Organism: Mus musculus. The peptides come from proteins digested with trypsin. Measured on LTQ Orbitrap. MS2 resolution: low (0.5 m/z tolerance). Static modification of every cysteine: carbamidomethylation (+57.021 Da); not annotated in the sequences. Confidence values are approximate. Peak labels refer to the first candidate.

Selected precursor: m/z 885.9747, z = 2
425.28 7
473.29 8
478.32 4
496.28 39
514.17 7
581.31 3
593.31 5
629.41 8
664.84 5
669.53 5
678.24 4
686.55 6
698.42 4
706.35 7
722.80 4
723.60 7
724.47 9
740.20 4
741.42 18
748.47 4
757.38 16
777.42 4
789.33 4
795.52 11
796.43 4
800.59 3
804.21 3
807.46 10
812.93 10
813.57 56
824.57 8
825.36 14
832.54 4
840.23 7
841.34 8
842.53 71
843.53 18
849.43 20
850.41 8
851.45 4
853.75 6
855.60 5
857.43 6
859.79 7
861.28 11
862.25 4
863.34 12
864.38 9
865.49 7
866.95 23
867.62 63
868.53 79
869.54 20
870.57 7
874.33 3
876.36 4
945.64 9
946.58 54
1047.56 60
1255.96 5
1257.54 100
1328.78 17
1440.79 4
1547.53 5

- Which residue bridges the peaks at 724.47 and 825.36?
  A residue mass of 101.05, that of threonine (T), matches the observed gap of 100.89.

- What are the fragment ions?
  849.43 y8, 946.58 y9 +P, 1047.56 y10 +T, 1257.54 y12 +PI, 629.41 y12(2+), 1328.78 y13 +A, 664.84 y13(2+), 757.38 y15(2+) +GQ, 514.17 b5, 724.47 b7 +PI, 825.36 b8 +T, 496.28 b5-18, 706.35 b7-18, 807.46 b8-18, 850.41 y8 isotope

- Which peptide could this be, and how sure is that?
  * EQGQAPITPQQGQALAK[Label:13C(6)], confident, 99%

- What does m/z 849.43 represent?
  The ion y8 accounts for m/z 849.43: the last 8 residues (QQGQALAK), charge 1+.

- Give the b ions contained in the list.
  b5, b7 and b8.

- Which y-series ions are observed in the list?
  y8, y9, y10, y12, y13 and y15.

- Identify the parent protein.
  Rho-related GTP-binding protein RhoG (Rhog, P84096), residues 131 to 147.